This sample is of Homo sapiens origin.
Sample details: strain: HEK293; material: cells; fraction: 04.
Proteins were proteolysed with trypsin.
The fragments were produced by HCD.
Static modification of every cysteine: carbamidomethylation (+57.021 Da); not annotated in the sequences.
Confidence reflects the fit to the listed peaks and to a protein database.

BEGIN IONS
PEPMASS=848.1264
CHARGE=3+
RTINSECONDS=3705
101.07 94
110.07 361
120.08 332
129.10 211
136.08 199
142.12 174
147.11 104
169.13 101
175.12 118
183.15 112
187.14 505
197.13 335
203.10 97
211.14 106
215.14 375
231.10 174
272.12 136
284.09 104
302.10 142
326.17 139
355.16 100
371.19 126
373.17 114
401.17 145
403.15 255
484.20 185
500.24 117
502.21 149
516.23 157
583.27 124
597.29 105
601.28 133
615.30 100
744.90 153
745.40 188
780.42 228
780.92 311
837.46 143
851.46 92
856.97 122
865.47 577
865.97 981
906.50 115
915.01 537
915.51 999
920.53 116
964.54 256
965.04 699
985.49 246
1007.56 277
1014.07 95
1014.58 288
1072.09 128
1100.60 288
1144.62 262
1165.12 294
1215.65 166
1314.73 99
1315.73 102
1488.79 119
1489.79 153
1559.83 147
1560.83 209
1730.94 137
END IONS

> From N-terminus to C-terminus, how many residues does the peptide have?
Number of residues: 25.

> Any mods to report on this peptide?
No, none.

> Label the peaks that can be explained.
y18²⁺ M+1 at 915.51; y17²⁺ M+1 at 865.97; y17²⁺ at 865.47; y18²⁺ at 915.01; a2 at 187.14; b2 at 215.14; imm H at 110.07; b2-H2O at 197.13; imm F at 120.08; y15²⁺ M+1 at 780.92; y9 at 1007.56; y10 at 1144.62; y19²⁺ at 964.54; TEGD internal at 403.15; y15²⁺ at 780.42; y1-H2O at 129.10; y15 M+1 at 1560.83; y14²⁺ M+1 at 745.40; b5 at 516.23; y14 M+1 at 1489.79; y14²⁺ at 744.90; y15 at 1559.83; EGDV internal at 401.17; EGD internal at 302.10; b3-H2O at 326.17; GDV internal at 272.12; GDVV internal at 371.19; y14 at 1488.79; y8 at 920.53; y18-NH3²⁺ at 906.50; b6-H2O at 597.29; y1 at 147.11; EGD-H2O internal at 284.09; y12 M+1 at 1315.73; b6 at 615.30; y12 at 1314.73; y20²⁺ at 1014.07

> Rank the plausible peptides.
{"ITEGDVVVGIASSGLHSNGFSLVRK": "99%"}

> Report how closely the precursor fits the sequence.
We calculate m/z 848.1256, so the error is +0.9 ppm.